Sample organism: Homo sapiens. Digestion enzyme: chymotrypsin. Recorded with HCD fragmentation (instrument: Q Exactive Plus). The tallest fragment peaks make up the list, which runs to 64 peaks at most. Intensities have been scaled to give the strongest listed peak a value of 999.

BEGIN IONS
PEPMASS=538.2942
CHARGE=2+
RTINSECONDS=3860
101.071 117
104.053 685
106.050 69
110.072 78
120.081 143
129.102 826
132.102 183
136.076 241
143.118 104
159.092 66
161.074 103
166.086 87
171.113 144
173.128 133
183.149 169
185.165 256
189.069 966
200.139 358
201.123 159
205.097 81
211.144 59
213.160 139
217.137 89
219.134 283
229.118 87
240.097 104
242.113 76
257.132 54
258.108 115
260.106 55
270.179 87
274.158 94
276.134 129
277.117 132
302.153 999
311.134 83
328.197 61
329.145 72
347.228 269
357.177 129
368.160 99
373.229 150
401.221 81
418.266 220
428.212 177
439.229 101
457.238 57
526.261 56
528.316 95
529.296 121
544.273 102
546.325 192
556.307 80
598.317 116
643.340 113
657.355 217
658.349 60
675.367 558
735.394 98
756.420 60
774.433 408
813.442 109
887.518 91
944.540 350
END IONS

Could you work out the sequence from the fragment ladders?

The precursor appears at m/z 538.2942 with charge 2+; its neutral mass is 1074.574 Da.

y series | from C-terminus | start H2O + H+ (19.018):
y1 132.102: +113.084 = L/I
y2 219.134: +87.032 = S
y3 347.228: +128.094 = K
y4 418.266: +71.038 = A
y5 546.325: +128.059 = Q
y6 675.367: +129.042 = E
y7 774.433: +99.066 = V
y8 887.518: +113.085 = L/I
y9 944.540: +57.022 = G
From the final y ion to the whole peptide (MH+): 131.04 = M

b ions in order from the N-terminus, measured from a proton (1.007):
b2 189.069: +188.062 = possibly G + M, or S + T
b3 302.153: +113.084 = L/I
b4 401.221: +99.068 = V

The spectrum matches MGLVEQAKSL, whose calculated mass is 1074.574 Da. The steps do not tell L from I, so the letters chosen there are not shown by the ladders.

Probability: 99%
Fragment matches: 132.102 y1 | 219.134 y2 | 347.228 y3 | 418.266 y4 | 546.325 y5 | 675.367 y6 | 774.433 y7 | 887.518 y8 | 944.540 y9 | 189.069 b2 | 302.153 b3 | 401.221 b4 | 201.123 y2-H2O | 528.316 y5-H2O | 657.355 y6-H2O | 756.420 y7-H2O | 161.074 a2 | 274.158 a3 | 373.229 a4 | 143.118 internal-GL-CO | 171.113 internal-GL | 185.165 internal-LV-CO | 200.139 internal-AK | 213.160 internal-LV | 229.118 internal-VE | 240.097 internal-EQ-H2O | 258.108 internal-EQ | 270.179 internal-GLV | 311.134 internal-EQA-H2O | 328.197 internal-QAK | 329.145 internal-EQA | 357.177 internal-VEQ | 428.212 internal-VEQA | 457.238 internal-EQAK | 101.071 imm(Q) | 104.053 imm(M)